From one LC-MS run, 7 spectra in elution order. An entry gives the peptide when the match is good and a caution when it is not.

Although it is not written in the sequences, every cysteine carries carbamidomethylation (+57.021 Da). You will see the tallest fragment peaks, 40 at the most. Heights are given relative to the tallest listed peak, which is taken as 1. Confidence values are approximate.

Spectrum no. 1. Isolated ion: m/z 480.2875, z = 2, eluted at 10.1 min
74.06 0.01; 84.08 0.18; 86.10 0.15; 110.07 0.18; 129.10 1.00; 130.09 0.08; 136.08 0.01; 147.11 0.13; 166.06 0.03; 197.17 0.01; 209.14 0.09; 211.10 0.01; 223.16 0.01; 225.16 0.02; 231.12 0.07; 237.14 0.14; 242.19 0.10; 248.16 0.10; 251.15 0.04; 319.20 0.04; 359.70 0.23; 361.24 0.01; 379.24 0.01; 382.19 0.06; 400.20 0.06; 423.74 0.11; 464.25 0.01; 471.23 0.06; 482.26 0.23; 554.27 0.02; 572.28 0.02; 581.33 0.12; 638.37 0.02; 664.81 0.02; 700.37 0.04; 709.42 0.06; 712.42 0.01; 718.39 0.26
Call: LKHVYATK (0.99)
Modified residues: none
Theoretical neutral mass: 958.5600 Da
Order taken from the database: none
Annotated peaks: 74.06: T immonium, 84.08: K-NH3 immonium, 86.10: L/I immonium, 110.07: H immonium, 129.10: y1-H2O, 130.09: y1-NH3, 136.08: Y immonium, 147.11: y1, 209.14: int. HV-CO, 225.16: b2-NH3, 237.14: int. HV, 242.19: b2, 248.16: y2, 319.20: y3, 359.70: y6++, 361.24: b3-H2O, 379.24: b3, 400.20: int. HVY, 423.74: y7++, 464.25: y4-H2O, 471.23: int. HVYA, 482.26: y4, 581.33: y5, 700.37: y6-H2O, 712.42: b6, 718.39: y6

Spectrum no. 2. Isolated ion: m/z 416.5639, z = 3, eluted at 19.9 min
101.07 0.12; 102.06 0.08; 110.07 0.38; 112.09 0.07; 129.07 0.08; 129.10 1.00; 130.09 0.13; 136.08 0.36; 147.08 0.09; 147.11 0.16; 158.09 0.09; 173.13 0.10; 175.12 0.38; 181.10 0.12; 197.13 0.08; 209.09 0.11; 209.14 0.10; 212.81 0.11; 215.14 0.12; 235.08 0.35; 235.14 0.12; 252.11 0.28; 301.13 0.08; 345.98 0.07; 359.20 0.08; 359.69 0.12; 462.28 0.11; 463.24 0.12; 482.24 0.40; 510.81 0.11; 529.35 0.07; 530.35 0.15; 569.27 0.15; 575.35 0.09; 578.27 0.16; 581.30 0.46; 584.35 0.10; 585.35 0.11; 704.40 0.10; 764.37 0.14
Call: LKELSVDKCR (0.90)
Modified residues: only the fixed ones
Theoretical neutral mass: 1246.6704 Da
Order taken from the database: L1-L4, S5-V6, K8-C9
Annotated peaks: 102.06: E immonium, 112.09: R-NH3 immonium, 158.09: y1-NH3, 175.12: y1, 463.24: y3, 578.27: y4, 764.37: y6

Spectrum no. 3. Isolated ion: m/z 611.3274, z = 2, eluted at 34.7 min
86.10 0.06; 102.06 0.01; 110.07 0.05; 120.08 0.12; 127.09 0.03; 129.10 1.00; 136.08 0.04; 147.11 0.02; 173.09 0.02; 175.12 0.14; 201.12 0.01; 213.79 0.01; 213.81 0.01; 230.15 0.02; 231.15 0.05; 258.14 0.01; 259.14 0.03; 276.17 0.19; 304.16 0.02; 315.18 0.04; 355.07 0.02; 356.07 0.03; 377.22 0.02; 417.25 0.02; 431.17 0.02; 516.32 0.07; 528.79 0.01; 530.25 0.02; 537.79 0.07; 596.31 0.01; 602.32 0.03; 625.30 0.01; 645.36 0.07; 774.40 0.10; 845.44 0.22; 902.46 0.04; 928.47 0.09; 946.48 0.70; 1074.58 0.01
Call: FKTAEEVIER (0.99)
Modified residues: none
Theoretical neutral mass: 1220.6401 Da
Order taken from the database: none
Annotated peaks: 86.10: L/I immonium, 102.06: E immonium, 120.08: F immonium, 173.09: int. TA, 175.12: y1, 230.15: int. KT, 259.14: b2-NH3, 276.17: b2, 304.16: y2, 377.22: b3, 417.25: y3, 431.17: int. TAEE, 516.32: y4, 528.79: y9-H2O++, 537.79: y9++, 602.32: precursor-H2O++, 645.36: y5, 774.40: y6, 845.44: y7, 928.47: y8-H2O, 946.48: y8, 1074.58: y9

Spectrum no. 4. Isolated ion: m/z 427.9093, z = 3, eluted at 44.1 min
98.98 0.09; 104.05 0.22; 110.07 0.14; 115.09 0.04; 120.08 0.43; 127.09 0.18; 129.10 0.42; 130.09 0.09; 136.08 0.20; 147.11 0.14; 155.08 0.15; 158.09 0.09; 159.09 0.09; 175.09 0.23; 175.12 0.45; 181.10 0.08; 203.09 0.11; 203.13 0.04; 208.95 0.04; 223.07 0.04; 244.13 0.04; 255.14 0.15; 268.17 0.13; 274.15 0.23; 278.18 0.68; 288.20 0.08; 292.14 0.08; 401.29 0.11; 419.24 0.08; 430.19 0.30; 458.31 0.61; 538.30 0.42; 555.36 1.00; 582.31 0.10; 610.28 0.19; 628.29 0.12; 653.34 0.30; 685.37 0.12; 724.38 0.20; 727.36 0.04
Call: GEKDPTVPGLLR (0.99)
Modified residues: none
Theoretical neutral mass: 1280.7089 Da
Order taken from the database: G1-D4, P5-T6
Annotated peaks: 127.09: int. PG-CO, 155.08: int. PG, 158.09: y1-NH3, 175.12: y1, 244.13: int. KD, 268.17: int. PGL, 278.18: y5++, 288.20: y2, 401.29: y3, 430.19: b4, 458.31: y4, 555.36: y5, 610.28: b6-H2O, 628.29: b6, 727.36: b7

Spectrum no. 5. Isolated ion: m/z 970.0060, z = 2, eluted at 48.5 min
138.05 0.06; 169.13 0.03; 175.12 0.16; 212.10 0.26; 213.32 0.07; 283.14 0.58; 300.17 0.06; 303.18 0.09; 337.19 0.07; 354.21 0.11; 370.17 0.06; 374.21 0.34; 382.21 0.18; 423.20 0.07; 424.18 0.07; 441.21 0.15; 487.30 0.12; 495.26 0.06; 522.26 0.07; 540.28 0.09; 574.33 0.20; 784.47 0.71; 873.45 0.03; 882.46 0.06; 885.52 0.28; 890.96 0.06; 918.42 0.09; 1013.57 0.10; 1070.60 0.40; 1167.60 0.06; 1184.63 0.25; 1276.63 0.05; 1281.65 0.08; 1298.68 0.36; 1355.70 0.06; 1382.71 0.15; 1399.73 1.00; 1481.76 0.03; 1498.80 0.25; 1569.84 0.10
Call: ASPNAVTNNGQTPLSIAQR (0.99)
Modified residues: none
Theoretical neutral mass: 1937.9919 Da
Order taken from the database: A1-S2, P3-N4, P13-L14
Annotated peaks: 175.12: y1, 212.10: int. PN, 283.14: int. PNA, 303.18: y2, 370.17: b4, 374.21: y3, 382.21: int. PNAV, 423.20: b5-H2O, 424.18: b5-NH3, 441.21: b5, 487.30: y4, 522.26: b6-H2O, 540.28: b6, 574.33: y5, 784.47: y7, 882.46: y17-NH3++, 885.52: y8, 890.96: y17++, 1013.57: y9, 1070.60: y10, 1167.60: y11-NH3, 1184.63: y11, 1281.65: y12-NH3, 1298.68: y12, 1382.71: y13-NH3, 1399.73: y13, 1481.76: y14-NH3, 1498.80: y14, 1569.84: y15

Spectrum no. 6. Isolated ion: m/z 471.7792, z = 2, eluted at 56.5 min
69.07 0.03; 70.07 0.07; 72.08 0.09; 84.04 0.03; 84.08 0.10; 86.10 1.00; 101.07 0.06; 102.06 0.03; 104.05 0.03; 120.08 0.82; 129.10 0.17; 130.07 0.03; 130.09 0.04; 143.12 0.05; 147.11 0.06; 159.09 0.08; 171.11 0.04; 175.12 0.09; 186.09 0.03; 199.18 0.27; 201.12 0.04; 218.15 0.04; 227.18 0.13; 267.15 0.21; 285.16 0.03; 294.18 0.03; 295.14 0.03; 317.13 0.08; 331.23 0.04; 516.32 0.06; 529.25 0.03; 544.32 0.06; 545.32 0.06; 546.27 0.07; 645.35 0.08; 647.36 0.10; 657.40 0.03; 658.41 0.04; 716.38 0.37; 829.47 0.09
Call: ILAVNWAR (0.99)
Modified residues: none
Theoretical neutral mass: 941.5447 Da
Order taken from the database: N5-A7
Annotated peaks: 72.08: V immonium, 86.10: L/I immonium, 143.12: int. AV-CO, 159.09: W immonium, 171.11: int. AV, 175.12: y1, 199.18: a2, 227.18: b2, 285.16: int. AVN, 529.25: y4-NH3, 546.27: y4, 645.35: y5, 716.38: y6, 829.47: y7

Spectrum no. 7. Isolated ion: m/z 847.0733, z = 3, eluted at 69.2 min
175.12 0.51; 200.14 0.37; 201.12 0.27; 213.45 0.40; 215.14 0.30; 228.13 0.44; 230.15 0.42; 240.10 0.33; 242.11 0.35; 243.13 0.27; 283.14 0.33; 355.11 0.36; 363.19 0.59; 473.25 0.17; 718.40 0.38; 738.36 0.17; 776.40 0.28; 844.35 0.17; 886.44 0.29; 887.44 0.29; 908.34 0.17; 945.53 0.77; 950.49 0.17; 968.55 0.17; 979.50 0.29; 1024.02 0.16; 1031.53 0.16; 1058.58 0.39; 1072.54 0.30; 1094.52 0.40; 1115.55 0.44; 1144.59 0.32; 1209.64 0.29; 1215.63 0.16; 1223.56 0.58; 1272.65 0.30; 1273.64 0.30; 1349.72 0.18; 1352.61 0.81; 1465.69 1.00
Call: GTTSGHM[+15.9949]YGPGQGSFLNIELISEK (0.60)
Annotated peaks: 242.11: b3-H2O, 363.19: y3, 718.40: y6, 908.34: b9, 945.53: y8, 1349.72: y12
Probably mixed in: TKLEEDQLTEWFR (2+, m/z 847.92): 175.12: y1, 230.15: b2, 738.36: y5, 979.50: y7, 1094.52: y8, 1223.56: y9, 1352.61: y10, 1465.69: y11

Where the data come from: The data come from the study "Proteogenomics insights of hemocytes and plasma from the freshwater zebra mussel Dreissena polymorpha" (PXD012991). The origin of the sample is Dreissena polymorpha. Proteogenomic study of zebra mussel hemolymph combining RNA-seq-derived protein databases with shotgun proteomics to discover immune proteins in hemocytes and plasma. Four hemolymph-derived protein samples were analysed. Enzyme: trypsin. Spectrometer: Q Exactive.